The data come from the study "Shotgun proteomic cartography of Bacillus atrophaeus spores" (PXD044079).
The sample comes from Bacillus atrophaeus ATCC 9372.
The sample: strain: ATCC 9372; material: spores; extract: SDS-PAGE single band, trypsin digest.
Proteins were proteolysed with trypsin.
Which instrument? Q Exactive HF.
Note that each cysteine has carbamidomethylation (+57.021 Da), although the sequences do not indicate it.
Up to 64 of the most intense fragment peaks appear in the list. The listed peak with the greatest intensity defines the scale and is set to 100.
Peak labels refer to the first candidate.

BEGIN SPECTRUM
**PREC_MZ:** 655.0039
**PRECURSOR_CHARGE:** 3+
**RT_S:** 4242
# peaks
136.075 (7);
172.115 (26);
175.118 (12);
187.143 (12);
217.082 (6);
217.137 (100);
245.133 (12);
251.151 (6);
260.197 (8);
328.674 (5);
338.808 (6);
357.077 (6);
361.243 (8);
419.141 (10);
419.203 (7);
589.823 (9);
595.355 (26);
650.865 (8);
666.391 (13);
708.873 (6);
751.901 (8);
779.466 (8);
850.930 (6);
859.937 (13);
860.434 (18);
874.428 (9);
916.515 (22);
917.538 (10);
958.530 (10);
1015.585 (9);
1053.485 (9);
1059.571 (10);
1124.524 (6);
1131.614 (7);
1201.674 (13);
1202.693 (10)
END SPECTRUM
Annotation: 260.197 -> y2 +LK; 361.243 -> y3 +T; 595.355 -> y5 +PH; 666.391 -> y6 +A; 779.466 -> y7 +I; 1015.585 -> y9 +VH; 1201.674 -> y11 +AD; 650.865 -> y12 2+ +V; 751.901 -> y14 2+ +SD; 859.937 -> y16 2+ +SE; 245.133 -> b2 +MI; 850.930 -> y16-H2O 2+; 217.137 -> a2; 217.082 -> int SE; 251.151 -> int HI; 419.141 -> int SESD; 860.434 -> y16 2+ iso1
Possible peptides:
1) MISESDVADVHIAPHTLK, 0.99
Molecular formula: C85H139N23O28S | Precursor error: +0.9 ppm | Explained intensity: 59% | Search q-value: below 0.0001 | Protein: Serine protein kinase (BATR1942_02085, A0ABM5LUF4) | Organism: Bacillus atrophaeus